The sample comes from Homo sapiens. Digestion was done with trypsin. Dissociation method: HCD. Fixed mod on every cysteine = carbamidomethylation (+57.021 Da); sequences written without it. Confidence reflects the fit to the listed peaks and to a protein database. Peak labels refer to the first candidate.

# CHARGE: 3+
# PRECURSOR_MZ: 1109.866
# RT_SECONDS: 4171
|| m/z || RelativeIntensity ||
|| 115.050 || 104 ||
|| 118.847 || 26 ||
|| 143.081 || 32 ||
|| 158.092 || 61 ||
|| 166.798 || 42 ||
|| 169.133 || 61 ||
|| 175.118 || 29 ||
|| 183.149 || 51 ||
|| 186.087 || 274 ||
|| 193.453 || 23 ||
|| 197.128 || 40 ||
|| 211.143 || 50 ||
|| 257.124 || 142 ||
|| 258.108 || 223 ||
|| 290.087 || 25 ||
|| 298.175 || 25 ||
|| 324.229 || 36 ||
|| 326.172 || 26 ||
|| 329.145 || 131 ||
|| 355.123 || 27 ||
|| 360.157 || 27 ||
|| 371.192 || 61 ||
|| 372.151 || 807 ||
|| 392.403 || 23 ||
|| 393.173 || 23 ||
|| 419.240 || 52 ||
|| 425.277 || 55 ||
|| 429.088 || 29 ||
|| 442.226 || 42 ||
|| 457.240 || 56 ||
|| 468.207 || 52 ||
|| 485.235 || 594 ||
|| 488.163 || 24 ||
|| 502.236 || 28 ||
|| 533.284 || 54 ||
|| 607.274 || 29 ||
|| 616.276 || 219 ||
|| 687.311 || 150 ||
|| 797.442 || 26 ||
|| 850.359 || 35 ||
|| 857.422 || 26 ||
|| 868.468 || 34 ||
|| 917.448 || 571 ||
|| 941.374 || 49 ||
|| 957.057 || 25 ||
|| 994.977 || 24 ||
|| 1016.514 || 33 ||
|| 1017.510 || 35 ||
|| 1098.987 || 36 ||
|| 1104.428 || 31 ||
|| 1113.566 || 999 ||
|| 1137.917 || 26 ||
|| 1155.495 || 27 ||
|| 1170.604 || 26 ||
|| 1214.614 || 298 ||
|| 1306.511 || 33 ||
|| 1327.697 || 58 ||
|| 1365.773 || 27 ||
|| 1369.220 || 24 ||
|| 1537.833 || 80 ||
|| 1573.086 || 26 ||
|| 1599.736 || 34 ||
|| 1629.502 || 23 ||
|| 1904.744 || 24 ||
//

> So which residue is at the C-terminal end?
R, arginine.

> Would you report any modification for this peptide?
Yes, record carbamylation on the N-terminus.

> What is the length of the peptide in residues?
Residues: 30.

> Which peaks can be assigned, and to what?
y1 +R = 175.118; y3 +PF = 419.240; y4 +N = 533.284; y8 = 917.448; y9 +V = 1016.514; y10 +P = 1113.566; y11 +T = 1214.614; y12 +L = 1327.697; y14 +PL = 1537.833; b1 +(carb)-A = 115.050; b2 +A = 186.087; b3 +A = 257.124; b4 +D = 372.151; b5 +L = 485.235; b6 +M = 616.276; b7 +A = 687.311; a2 = 158.092; a5 = 457.240; internal AA = 143.081; internal PV-CO = 169.133; internal PL-CO = 183.149; internal PV = 197.128; internal PL = 211.143; internal AAD = 258.108; internal TPV = 298.175; internal PLL = 324.229; internal DPL = 326.172; internal DLM = 360.157; internal AADL = 371.192; internal PLLT = 425.277; y9 M+1 = 1017.510

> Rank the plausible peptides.
(carb)-AAADLMAYCEAHAKEDPLLTPVPASENPFR
Certainty: 0.99

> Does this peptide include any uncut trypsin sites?
The missed-cleavage count is 1, with no cut after K14.